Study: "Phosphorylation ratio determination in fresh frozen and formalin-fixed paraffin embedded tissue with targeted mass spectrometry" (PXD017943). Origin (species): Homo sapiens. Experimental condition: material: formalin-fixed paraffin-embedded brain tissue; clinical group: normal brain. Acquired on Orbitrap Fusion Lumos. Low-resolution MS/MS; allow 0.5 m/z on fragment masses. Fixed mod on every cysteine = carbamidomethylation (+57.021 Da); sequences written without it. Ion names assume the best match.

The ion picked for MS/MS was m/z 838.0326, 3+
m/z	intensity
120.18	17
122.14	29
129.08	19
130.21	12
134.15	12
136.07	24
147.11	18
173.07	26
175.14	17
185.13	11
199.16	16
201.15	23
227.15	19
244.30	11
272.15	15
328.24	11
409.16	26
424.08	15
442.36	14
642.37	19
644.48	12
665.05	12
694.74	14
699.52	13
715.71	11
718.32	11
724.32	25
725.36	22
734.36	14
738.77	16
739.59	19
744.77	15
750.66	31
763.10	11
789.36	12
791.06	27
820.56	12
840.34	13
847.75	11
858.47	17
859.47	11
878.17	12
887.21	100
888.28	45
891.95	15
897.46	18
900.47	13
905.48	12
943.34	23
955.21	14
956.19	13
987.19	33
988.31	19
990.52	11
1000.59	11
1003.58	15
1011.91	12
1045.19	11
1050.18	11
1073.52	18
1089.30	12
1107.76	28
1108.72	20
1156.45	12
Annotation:
* 175.14 = y(1) +R
* 409.16 = y(3) +AY
* 724.32 = y(6) +SID
* 1000.59 = y(8) +LY
* 750.66 = y(12)++
* 858.47 = y(14)++ +SE
* 943.34 = y(16)++ +LG
* 987.19 = y(17)++ +S
* 1156.45 = y(20)++ +S(+79.97)GD
* 201.15 = b(2) +AE
* 1003.58 = b(19)-H3PO4++
* 173.07 = a(2)
* 887.21 = y(7) or y(15)++
* 136.07 = imm. Y
Putative peptide: AES(+79.97)GDSLGSEDRDLLYSIDAYR, 0.70; alternatively AESGDS(+79.97)LGSEDRDLLYSIDAYR, 0.25
Too few site-determining ions to place the modification firmly.
Taxon: Homo sapiens; Neutral mass: 2511.076 Da